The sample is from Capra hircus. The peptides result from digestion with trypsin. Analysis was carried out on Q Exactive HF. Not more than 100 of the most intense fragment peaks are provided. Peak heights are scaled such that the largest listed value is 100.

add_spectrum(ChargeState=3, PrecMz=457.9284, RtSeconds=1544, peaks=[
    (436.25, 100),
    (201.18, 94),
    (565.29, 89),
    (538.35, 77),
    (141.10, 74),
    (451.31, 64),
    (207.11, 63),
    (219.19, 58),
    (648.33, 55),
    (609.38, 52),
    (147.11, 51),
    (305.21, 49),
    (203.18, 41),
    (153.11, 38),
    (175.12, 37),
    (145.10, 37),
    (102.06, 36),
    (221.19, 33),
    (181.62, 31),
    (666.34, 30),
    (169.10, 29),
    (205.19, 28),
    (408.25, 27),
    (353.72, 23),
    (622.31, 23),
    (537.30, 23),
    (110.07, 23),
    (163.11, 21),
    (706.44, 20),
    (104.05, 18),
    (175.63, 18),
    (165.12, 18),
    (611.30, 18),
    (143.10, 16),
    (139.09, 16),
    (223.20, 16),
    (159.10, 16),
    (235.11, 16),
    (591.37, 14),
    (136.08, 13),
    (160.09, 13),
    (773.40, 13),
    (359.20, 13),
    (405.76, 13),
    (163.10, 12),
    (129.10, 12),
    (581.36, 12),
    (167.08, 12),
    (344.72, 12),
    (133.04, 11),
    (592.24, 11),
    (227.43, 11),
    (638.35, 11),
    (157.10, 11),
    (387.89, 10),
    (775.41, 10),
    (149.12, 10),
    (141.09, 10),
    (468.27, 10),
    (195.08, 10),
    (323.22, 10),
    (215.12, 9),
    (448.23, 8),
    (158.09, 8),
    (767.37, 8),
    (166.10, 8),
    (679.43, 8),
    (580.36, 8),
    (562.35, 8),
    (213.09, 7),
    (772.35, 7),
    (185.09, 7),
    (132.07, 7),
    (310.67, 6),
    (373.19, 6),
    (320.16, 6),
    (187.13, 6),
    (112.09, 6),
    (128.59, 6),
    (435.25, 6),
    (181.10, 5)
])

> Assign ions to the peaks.
451.31 (y1); 538.35 (y2); 609.38 (y3); 706.44 (y4); 353.72 (y4++); 436.25 (b1); 565.29 (b2); 666.34 (b3); 591.37 (y3-H2O); 344.72 (y4-H2O++); 648.33 (b3-H2O); 408.25 (a1); 537.30 (a2); 638.35 (a3); 102.06 (immonium E); 104.05 (immonium M); 305.21 (tag ion)

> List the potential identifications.
(itraq8)-METPASK(itraq8) (confidence 0.99)

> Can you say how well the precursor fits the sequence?
The deviation from the calculated m/z of 457.9302 is -4.0 ppm.